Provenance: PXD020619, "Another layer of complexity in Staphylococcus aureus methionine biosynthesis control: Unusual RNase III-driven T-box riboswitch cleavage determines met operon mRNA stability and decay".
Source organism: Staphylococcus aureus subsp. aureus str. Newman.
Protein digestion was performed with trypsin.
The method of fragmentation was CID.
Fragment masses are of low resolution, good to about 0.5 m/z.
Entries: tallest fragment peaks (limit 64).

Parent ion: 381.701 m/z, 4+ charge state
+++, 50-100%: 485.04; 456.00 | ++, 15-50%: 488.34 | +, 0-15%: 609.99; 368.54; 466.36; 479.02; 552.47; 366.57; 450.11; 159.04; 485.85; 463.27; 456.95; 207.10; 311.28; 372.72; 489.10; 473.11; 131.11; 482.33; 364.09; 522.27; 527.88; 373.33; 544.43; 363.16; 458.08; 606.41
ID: ASFDGDK(+8)K(+8)DFLEK(+8) (confident)
Modified residues: a heavy SILAC label on K7, a heavy SILAC label on K8 and a heavy SILAC label on K13 | Chemical formula: C49[13C]18H102N10[15N]6O23 | Calculated monoisotopic mass: 1522.7730 Da | Protein: 6-phosphogluconate dehydrogenase, decarboxylating (gnd, Q931R3) | Position in protein: 307-319 | Taxon: Staphylococcus aureus
Ion assignments: y7++ at 466.36, y9++ at 552.47, y9+++ at 368.54, y10++ at 609.99, y11+++ at 456.00, y12+++ at 485.04, b2 at 159.04